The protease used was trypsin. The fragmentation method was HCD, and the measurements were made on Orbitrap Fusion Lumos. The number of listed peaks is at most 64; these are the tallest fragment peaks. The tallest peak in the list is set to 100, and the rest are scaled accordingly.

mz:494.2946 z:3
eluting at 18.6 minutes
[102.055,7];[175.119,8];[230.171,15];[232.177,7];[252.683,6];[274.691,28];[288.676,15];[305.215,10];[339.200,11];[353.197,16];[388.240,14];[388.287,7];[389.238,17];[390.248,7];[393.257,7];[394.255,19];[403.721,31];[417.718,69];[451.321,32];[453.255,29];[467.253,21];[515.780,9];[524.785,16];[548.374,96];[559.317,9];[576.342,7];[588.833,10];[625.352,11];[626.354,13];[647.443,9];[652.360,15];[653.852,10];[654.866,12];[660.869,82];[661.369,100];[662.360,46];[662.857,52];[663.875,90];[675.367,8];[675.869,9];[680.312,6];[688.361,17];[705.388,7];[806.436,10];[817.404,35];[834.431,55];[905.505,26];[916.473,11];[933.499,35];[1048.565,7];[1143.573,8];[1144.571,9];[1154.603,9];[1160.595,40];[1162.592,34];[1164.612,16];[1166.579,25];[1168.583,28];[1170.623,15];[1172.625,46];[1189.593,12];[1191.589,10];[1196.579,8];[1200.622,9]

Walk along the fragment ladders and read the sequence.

With a charge of 3+, the precursor at m/z 494.2946 amounts to 1479.862 Da as a neutral molecule.

The y ladder begins at 19.018 (water plus a proton) and is read from the C-terminus:
y1 451.321: +432.303 = K(+304.21)
y2 548.374: +97.053 = P
y3 647.443: +99.069 = V
Beyond the last y ion, up to the whole peptide (MH+): 833.43 = a gap that this step does not resolve

Stepping through the b ions from the N-terminus, beginning from a proton (1.007):
b2 576.342: +575.335 = a gap (could be D + R, after taking off the terminal +304.21, in either order)
b3 705.388: +129.046 = E
b4 834.431: +129.043 = E
b5 933.499: +99.068 = V
From the final b ion to the full peptide (MH+, water subtracted): 529.36 = a gap (could be K(+304.21) + P, in either order)

The steps fix <gap 575.335>EEVPK(tmtpro), where a mass stands for residues that they leave open.

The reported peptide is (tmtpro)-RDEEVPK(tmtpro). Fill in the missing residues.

575.335 Da is (tmtpro)-RD, whose residues add up to 575.335.
Its calculated mass is 1479.854 Da, and the precursor gives 1479.862.

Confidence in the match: confident, 99%
Peak labels: 548.374 -> y2 | 417.718 -> b4 2+ | 834.431 -> b4 | 817.404 -> b4-NH3 | 933.499 -> b5 | 451.321 -> y1 | 274.691 -> y2 2+ | 905.505 -> a5 | 467.253 -> b5 2+ | 688.361 -> b3-NH3 | 353.197 -> b3 2+ | 288.676 -> b2 2+ | 916.473 -> b5-NH3 | 806.436 -> a4 | 305.215 -> intact tag | 559.317 -> b2-NH3 | 647.443 -> y3 | 515.780 -> b6 2+ | 102.055 -> imm(E) | 576.342 -> b2 | 705.388 -> b3